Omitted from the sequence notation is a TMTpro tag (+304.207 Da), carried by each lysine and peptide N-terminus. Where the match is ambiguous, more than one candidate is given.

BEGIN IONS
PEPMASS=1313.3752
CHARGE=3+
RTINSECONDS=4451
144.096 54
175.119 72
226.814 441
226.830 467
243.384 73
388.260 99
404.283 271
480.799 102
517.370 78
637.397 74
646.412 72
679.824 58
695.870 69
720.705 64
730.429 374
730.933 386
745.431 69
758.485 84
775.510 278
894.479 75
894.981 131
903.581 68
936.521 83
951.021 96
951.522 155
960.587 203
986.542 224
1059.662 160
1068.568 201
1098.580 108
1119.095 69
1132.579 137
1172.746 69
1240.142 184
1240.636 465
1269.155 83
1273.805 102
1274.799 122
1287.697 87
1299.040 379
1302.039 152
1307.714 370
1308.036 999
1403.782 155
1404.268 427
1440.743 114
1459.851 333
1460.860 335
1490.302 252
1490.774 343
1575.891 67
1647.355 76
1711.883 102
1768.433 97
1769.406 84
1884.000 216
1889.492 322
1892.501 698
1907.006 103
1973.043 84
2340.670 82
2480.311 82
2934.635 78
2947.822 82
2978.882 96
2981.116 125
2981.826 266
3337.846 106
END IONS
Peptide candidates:
1) VLENAEGDRTTPSIIAYTQDGETLVGQPAKR	0.99
Modifications: only the fixed ones
Formula: C158[13C]14H283N43[15N]4O57
Theoretical neutral mass: 3937.1042 Da
Precursor mass error: -0.1 ppm
Order taken from the database: N4-D8, R9-T11, P12-I14, Y17-D20, G21-E22, P28-K30
Peak assignments: y1+ = 175.119, y4++ = 388.260, b1+ = 404.283, y6++ = 480.799, b2+ = 517.370, y9++ = 637.397, b3+ = 646.412, y11++ = 730.429, y11++ isotope = 730.933, y4-NH3+ = 758.485, y4+ = 775.510, b14++ = 894.479, b14++ isotope = 894.981, y5+ = 903.581, b15++ = 951.021, b15++ isotope = 951.522, y6+ = 960.587, b16++ = 986.542, y7+ = 1059.662, b8+ = 1132.579, y8+ = 1172.746, b20++ = 1240.142, b20++ isotope = 1240.636, y9+ = 1273.805, y9+ isotope = 1274.799, parent-NH3+++ = 1307.714, y23++ = 1403.782, y11+ = 1459.851, y11+ isotope = 1460.860, b11+ = 1490.774, b15-NH3+ = 1884.000

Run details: Peptides were produced with trypsin as the protease. The data come from Orbitrap Fusion Lumos.